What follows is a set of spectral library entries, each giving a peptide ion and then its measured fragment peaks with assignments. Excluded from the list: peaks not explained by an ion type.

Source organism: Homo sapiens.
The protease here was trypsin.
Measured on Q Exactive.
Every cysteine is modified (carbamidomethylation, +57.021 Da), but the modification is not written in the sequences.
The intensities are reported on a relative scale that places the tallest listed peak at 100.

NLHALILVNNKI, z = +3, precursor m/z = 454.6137
209.105	1	internal-HA
214.120	2	internal-VN
229.093	3	internal-NN
243.146	4	internal-NK
260.197	4	y2
347.183	7	b3-H2O
365.192	13	b3
374.241	7	y3
436.228	41	b4
471.256	6	y4-NH3
488.282	38	y4
521.315	8	a5
549.314	100	b5
587.351	28	y5
634.402	11	a6
662.400	86	b6
Confidence: 99%

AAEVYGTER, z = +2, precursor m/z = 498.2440
136.076	1	imm(Y)
143.082	6	b2
175.120	2	y1
231.098	3	internal-TE
272.125	10	b3
313.151	1	y5^2
343.198	2	a4
371.194	2	b4
405.212	2	y3
462.232	29	y4
608.268	7	y5-NH3
625.295	100	y5
724.364	59	y6
835.398	12	y7-H2O
853.407	52	y7
924.442	5	y8
Confidence: 99%

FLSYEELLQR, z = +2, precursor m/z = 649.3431
120.081	3	imm(F)
175.119	1	y1
233.165	6	a2
261.160	2	b2
416.262	1	y3
529.349	2	y4
658.388	8	y5
787.429	12	y6
950.501	24	y7
1037.528	100	y8
Confidence: 99%